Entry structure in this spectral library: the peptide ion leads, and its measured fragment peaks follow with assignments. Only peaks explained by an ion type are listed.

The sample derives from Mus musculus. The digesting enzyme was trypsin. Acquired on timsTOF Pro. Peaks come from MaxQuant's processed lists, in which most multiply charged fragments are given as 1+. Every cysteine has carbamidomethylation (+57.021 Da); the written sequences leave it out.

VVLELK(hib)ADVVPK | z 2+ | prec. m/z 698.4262
243.135(198) LE internal;
244.164(30) y2;
312.225(43) b3;
401.205(99) K(hib)AD internal;
441.267(186) b4;
455.287(48) VLEL internal;
469.294(78) y8-18(2+);
478.292(52) y8(2+);
554.353(322) b5;
557.336(104) y5;
570.345(43) LELK(hib) internal;
590.852(62) y10-17(2+);
628.363(567) y6;
648.890(61) y11(2+);
750.487(50) b6-18;
768.493(13) b6;
824.485(64) y7-18;
839.530(70) b7;
842.495(789) y7;
954.550(173) b8;
955.576(639) y8;
1025.626(29) a9;
1053.628(407) b9;
1084.621(347) y9;
1134.694(19) b10-18;
1152.672(62) b10;
1197.708(1000) y10;
1296.782(43) y11;
1395.849(856) prec
Estimated probability: 90%